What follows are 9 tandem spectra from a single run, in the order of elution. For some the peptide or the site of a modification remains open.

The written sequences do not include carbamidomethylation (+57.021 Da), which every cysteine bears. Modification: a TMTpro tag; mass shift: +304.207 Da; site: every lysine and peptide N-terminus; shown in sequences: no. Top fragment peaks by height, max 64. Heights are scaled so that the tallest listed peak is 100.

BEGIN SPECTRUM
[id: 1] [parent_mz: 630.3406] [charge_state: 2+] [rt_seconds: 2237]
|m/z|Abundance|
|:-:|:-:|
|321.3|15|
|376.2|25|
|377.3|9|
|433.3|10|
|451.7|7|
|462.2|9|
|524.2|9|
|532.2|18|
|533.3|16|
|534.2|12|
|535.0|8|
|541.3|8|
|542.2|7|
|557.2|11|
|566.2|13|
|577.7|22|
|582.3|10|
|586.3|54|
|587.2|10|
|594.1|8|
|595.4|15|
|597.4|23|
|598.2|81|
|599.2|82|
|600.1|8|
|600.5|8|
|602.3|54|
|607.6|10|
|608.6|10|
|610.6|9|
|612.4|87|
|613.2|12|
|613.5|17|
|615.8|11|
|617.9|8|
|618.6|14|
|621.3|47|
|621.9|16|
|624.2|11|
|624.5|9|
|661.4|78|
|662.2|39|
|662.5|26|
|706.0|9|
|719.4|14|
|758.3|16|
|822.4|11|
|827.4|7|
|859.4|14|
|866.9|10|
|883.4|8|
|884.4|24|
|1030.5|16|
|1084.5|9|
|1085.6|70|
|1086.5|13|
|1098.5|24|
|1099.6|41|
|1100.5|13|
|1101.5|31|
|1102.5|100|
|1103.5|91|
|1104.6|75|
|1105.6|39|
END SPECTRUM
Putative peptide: AGVEGPGPDR at M+1
Conf.: 70%
What each peak is: [(376.2, "b1"), (433.3, "b2"), (524.2, "y5-NH3"), (532.2, "b3"), (541.3, "y5"), (598.2, "y6"), (661.4, "b4"), (883.4, "y9"), (1084.5, "b9")]

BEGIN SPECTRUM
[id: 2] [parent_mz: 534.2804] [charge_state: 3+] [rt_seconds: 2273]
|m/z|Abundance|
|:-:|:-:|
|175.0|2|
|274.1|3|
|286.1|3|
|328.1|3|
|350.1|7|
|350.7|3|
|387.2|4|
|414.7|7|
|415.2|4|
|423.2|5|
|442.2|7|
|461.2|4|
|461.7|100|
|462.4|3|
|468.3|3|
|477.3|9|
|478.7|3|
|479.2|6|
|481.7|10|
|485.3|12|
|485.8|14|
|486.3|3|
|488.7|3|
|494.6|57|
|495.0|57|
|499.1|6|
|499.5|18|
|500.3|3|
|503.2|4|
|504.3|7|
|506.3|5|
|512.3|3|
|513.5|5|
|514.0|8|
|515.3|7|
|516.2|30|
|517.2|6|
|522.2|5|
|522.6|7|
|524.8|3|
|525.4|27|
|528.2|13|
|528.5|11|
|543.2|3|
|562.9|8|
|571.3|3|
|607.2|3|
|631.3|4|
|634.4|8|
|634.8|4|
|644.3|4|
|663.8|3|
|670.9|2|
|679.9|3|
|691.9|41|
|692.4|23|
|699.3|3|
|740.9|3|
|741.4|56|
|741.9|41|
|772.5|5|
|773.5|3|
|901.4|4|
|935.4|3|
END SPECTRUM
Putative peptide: HEQEQEQLVR at M+1
Conf.: 80%
What each peak is: [(175.0, "y1"), (274.1, "y2"), (387.2, "y3"), (528.2, "parent-H2O 3+"), (571.3, "b2"), (644.3, "y5"), (699.3, "b3"), (772.5, "y6"), (773.5, "y6 isotope"), (901.4, "y7")]

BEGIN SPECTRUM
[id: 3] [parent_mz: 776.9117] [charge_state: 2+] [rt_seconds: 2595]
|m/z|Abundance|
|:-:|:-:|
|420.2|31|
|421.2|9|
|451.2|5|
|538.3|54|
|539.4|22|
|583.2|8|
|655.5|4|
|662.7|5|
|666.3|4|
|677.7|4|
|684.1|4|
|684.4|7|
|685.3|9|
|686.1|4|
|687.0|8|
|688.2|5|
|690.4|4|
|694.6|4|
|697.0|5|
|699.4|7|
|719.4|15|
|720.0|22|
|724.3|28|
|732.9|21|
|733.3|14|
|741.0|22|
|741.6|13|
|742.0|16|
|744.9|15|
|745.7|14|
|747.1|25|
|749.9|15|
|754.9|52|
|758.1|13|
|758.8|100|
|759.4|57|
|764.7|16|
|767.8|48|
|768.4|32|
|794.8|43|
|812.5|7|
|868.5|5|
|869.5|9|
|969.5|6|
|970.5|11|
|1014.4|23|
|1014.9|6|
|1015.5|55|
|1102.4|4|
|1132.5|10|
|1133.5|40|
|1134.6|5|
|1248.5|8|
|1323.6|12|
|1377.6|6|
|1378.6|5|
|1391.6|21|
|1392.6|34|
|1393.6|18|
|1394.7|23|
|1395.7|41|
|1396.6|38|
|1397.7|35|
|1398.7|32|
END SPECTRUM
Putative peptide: DYTTNDSK at M+1
Conf.: 85%
Chemical formula: C54[13C]14H108N12[15N]4O24; Calculated monoisotopic mass: 1550.8073 Da; Cleavages seen: 5 of 7; Species: Streptomyces formicae; Residues whose order the peaks leave open: T4-D6
What each peak is: [(420.2, "b1"), (421.2, "b1 isotope"), (451.2, "y1"), (538.3, "y2"), (539.4, "y2 isotope"), (583.2, "b2"), (666.3, "b3-H2O"), (684.4, "b3"), (767.8, "parent-H2O 2+"), (868.5, "y5"), (969.5, "y6"), (1014.4, "b6"), (1132.5, "y7")]

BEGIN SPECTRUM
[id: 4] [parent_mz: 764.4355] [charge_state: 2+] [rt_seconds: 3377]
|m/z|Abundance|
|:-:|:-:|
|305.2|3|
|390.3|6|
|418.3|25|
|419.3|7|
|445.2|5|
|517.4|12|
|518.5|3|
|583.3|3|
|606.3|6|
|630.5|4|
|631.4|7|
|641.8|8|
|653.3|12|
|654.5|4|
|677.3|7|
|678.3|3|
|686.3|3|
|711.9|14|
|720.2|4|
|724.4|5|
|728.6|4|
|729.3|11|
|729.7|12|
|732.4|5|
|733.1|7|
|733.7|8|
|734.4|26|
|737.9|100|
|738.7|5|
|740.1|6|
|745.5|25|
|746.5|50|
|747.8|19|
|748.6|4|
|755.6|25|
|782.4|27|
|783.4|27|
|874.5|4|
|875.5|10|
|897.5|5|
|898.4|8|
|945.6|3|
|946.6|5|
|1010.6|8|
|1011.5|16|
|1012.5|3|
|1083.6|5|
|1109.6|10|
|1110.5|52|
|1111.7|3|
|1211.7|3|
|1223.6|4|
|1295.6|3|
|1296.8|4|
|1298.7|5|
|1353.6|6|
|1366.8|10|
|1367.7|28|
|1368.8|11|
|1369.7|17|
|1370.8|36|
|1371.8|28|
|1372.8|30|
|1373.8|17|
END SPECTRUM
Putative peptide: IVLDEAHGAAAR at M+1
Conf.: 99%
Chemical formula: C60[13C]7H112N18[15N]2O20; Calculated monoisotopic mass: 1525.8537 Da; Cleavages seen: 7 of 11; Species: Streptomyces formicae; Residues whose order the peaks leave open: G8-R12
What each peak is: [(390.3, "a1"), (418.3, "b1"), (419.3, "b1 isotope"), (445.2, "y5"), (517.4, "b2"), (518.5, "b2 isotope"), (630.5, "b3"), (653.3, "y7"), (654.5, "y7 isotope"), (745.5, "b4"), (782.4, "y8"), (874.5, "b5"), (897.5, "y9"), (945.6, "b6"), (1010.6, "y10"), (1109.6, "y11")]

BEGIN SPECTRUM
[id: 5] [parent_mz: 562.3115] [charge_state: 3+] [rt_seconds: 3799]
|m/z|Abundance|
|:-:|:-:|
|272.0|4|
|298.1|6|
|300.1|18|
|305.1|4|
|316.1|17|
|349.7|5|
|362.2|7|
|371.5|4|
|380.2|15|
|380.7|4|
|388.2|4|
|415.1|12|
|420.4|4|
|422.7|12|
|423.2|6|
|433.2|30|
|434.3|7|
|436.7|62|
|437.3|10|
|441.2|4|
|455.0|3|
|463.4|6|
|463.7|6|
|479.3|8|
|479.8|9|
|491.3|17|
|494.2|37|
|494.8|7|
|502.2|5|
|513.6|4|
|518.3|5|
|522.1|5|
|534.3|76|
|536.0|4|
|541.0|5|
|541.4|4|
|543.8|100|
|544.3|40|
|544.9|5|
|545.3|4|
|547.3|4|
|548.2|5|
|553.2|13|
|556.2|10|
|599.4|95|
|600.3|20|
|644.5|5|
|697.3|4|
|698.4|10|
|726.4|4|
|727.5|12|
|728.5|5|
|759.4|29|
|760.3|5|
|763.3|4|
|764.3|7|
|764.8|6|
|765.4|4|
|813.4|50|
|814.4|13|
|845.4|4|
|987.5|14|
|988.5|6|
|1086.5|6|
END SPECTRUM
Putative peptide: PGGQDIDVPVEVR
Conf.: 99%
Chemical formula: C67[13C]7H122N18[15N]2O24; Calculated monoisotopic mass: 1683.9116 Da; Cleavages seen: 6 of 12; Species: Streptomyces formicae; Residues whose order the peaks leave open: P1-Q4, V10-R13
What each peak is: [(300.1, "y5 2+"), (349.7, "y6 2+"), (380.2, "b5 2+"), (436.7, "b6 2+"), (463.7, "y8 2+"), (494.2, "b7 2+"), (502.2, "y4"), (543.8, "b8 2+"), (556.2, "parent-H2O 3+"), (599.4, "y5"), (600.3, "y5 isotope"), (644.5, "b4"), (698.4, "y6"), (759.4, "b5"), (760.3, "b5 isotope"), (813.4, "y7"), (814.4, "y7 isotope"), (987.5, "b7"), (988.5, "b7 isotope"), (1086.5, "b8")]

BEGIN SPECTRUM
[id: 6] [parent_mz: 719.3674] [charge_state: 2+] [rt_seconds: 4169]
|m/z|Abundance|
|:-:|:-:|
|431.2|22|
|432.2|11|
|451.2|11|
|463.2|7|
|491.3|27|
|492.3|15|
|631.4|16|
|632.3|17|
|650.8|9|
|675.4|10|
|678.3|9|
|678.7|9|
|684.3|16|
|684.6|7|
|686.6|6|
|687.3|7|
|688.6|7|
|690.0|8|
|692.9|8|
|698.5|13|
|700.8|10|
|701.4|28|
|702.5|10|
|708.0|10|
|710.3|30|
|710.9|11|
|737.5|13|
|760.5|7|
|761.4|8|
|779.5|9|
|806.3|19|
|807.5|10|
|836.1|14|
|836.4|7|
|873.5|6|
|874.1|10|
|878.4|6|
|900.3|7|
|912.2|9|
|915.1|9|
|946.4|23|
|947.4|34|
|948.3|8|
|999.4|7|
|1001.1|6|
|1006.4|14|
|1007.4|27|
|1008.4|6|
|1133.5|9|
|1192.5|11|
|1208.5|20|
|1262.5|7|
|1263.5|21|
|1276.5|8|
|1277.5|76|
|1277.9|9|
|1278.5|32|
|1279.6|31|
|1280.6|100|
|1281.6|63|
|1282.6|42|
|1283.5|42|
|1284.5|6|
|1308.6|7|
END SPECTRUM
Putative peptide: WWEAEGGAAR at M+1
Conf.: 75%
What each peak is: [(431.2, "y5"), (463.2, "a1"), (491.3, "b1"), (631.4, "y7"), (760.5, "y8"), (806.3, "b3"), (807.5, "b3 isotope"), (946.4, "y9"), (1006.4, "b5"), (1262.5, "b9")]

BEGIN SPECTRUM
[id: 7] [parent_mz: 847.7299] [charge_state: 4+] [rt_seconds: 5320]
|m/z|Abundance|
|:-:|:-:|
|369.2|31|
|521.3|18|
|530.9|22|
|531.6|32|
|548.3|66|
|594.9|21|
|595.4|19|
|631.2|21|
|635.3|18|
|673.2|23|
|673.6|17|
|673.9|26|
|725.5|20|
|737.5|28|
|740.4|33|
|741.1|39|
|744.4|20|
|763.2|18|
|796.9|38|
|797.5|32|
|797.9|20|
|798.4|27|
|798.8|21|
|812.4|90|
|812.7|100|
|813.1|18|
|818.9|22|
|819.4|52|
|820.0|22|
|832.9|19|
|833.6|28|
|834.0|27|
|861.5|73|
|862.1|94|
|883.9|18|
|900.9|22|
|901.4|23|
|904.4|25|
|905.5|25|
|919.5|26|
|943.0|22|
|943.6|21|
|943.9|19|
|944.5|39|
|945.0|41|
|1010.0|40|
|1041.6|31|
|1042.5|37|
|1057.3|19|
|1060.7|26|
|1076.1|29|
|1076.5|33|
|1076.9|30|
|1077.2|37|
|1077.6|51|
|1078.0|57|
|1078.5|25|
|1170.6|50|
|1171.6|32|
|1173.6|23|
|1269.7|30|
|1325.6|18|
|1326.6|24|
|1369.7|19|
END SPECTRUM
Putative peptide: KPLIQSFGIEPQAVVEHCLAASNIR at M+2
Conf.: 98%
Chemical formula: C139[13C]14H251N37[15N]4O42S; Calculated monoisotopic mass: 3384.8837 Da; Cleavages seen: 14 of 24; Species: Streptomyces formicae; Residues whose order the peaks leave open: P2-I4, S6-G8, P11-A13, A21-R25
What each peak is: [(369.2, "b1 2+"), (521.3, "y9 2+"), (530.9, "b4 2+"), (594.9, "b5 2+"), (631.2, "y6"), (737.5, "b1"), (740.4, "b8 2+"), (744.4, "y7"), (796.9, "b9 2+"), (832.9, "y15 2+"), (861.5, "b10 2+"), (883.9, "y24 3+"), (904.4, "y8"), (919.5, "b19 3+ or a3"), (943.0, "b20 3+"), (1010.0, "b13 2+"), (1041.6, "y9"), (1060.7, "b4"), (1170.6, "y10"), (1171.6, "y10 isotope"), (1173.6, "b16 2+"), (1269.7, "y11"), (1325.6, "y24 2+")]

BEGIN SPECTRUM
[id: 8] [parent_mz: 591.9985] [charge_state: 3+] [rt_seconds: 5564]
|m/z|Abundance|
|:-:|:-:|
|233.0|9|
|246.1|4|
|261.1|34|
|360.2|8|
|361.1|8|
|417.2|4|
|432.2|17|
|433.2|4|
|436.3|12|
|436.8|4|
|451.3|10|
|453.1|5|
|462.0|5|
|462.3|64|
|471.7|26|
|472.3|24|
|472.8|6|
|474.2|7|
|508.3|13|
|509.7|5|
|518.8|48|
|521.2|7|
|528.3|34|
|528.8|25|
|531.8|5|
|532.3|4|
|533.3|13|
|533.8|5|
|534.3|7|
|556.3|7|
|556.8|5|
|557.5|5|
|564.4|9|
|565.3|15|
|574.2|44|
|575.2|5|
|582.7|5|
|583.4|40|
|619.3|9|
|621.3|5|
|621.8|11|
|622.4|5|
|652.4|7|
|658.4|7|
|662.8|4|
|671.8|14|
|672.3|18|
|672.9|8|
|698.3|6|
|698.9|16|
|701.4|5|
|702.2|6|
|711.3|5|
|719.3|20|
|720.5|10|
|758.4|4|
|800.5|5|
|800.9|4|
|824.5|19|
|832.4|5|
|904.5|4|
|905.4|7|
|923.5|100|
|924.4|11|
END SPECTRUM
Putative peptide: GDPALIALWTAN(deam)AR
Conf.: 90%
Chemical formula: C74[13C]7H129N19[15N]2O23; Calculated monoisotopic mass: 1772.9746 Da; Cleavages seen: 11 of 13; Species: Streptomyces formicae; Residues whose order the peaks leave open: G1-P3
What each peak is: [(246.1, "y2"), (361.1, "y3"), (432.2, "y4"), (433.2, "y4 isotope"), (436.3, "b6 2+"), (471.7, "b7 2+"), (528.3, "b8 2+"), (533.3, "y5"), (565.3, "y10 2+"), (574.2, "b3"), (575.2, "b3 isotope"), (621.8, "b9 2+"), (672.3, "b10 2+"), (701.4, "y6-H2O"), (719.3, "y6"), (720.5, "y6 isotope"), (758.4, "b5"), (800.5, "b13 2+"), (832.4, "y7")]

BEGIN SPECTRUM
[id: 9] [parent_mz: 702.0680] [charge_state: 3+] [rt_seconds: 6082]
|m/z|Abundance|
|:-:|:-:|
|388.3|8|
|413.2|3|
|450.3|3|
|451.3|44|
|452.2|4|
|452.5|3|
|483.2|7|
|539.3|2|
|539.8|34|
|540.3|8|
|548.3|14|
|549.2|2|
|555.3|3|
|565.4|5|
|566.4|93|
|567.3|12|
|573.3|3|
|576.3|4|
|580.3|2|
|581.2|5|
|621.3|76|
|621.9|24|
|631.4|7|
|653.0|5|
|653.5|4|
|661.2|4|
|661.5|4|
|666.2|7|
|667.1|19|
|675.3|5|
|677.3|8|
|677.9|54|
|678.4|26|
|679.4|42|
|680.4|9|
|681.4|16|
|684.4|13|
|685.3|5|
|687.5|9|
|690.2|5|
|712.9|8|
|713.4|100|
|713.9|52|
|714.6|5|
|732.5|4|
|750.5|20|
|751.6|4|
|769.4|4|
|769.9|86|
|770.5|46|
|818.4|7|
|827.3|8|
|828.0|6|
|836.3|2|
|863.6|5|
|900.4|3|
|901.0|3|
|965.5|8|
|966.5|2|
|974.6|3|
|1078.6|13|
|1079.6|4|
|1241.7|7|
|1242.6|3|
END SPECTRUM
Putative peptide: NNN(deam)GLFLYLALDK
Conf.: 75%
Competing matches: NN(deam)NGLFLYLALDK - 15%; N(deam)NNGLFLYLALDK - 10%
Positional isomers that this scan does not fully resolve.
Species: Streptomyces formicae
What each peak is under the best match: [(451.3, "y1"), (452.2, "y1 isotope"), (483.2, "b6 2+"), (539.8, "b7 2+"), (548.3, "y2-H2O"), (549.2, "y2-H2O isotope"), (566.4, "y2"), (567.3, "y2 isotope"), (621.3, "b8 2+"), (631.4, "b3-NH3"), (677.9, "b9 2+"), (679.4, "y3"), (680.4, "y3 isotope"), (687.5, "b4-H2O"), (713.4, "b10 2+"), (732.5, "y4-H2O"), (750.5, "y4"), (751.6, "y4 isotope"), (769.9, "b11 2+"), (818.4, "b5"), (863.6, "y5"), (965.5, "b6"), (966.5, "b6 isotope"), (1078.6, "b7"), (1079.6, "b7 isotope"), (1241.7, "b8"), (1242.6, "b8 isotope")]

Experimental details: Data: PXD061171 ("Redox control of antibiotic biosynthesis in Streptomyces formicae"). Organism(s): Streptomyces formicae. Conditions of this sample: material: whole-cell biomass; medium: SFM agar; time: 5 days growth. Enzyme: trypsin. Instrument: Orbitrap Eclipse; fragmentation: CID. Fragments were measured at unit resolution, so match them within 0.5 m/z.